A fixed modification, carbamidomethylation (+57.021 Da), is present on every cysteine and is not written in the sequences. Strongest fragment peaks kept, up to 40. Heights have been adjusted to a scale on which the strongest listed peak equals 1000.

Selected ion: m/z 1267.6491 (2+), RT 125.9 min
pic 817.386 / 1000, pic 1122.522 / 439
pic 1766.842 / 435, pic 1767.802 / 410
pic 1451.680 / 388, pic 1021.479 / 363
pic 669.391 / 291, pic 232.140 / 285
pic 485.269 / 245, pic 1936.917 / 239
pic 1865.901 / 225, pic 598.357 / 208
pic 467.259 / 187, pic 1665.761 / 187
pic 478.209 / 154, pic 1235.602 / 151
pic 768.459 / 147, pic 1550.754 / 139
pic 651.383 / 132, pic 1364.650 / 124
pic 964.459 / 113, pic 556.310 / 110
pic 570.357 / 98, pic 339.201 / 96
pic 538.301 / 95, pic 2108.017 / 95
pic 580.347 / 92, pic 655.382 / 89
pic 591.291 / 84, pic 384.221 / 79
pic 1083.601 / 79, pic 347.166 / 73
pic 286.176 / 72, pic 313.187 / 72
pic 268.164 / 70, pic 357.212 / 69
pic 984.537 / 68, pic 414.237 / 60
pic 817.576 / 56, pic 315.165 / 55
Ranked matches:
1. TIAAAGLAVTDVSEITGFPEIMDGR (prob. 0.80)
2. AITAAGLAVTDVSEITGFPEIMDGR (prob. 0.10)
Precursor neutral mass: 2533.284 Da
Explained peaks for the leading candidate:
| m/z | ion |
|---|---|
| 232.140 | y2 |
| 347.166 | y3 |
| 478.209 | y4 |
| 591.291 | y5 |
| 817.386 | y7 |
| 964.459 | y8 |
| 1021.479 | y9 |
| 1122.522 | y10 |
| 1235.602 | y11 |
| 1364.650 | y12 |
| 1451.680 | y13 |
| 1550.754 | y14 |
| 1665.761 | y15 |
| 1766.842 | y16 |
| 1865.901 | y17 |
| 1936.917 | y18 |
| 286.176 | b3 |
| 357.212 | b4 |
| 485.269 | b6 |
| 598.357 | b7 |
| 669.391 | b8 |
| 768.459 | b9 |
| 984.537 | b11 |
| 1083.601 | b12 |
| 268.164 | b3-H2O |
| 339.201 | b4-H2O |
| 467.259 | b6-H2O |
| 580.347 | b7-H2O |
| 651.383 | b8-H2O |
| 570.357 | a7 |
| 313.187 | int(AAGL) |

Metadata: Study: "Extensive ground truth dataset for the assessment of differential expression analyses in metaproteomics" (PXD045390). Enzyme used for proteolysis: trypsin. Fragmentation was carried out by HCD, with Orbitrap Exploris 480 as the instrument.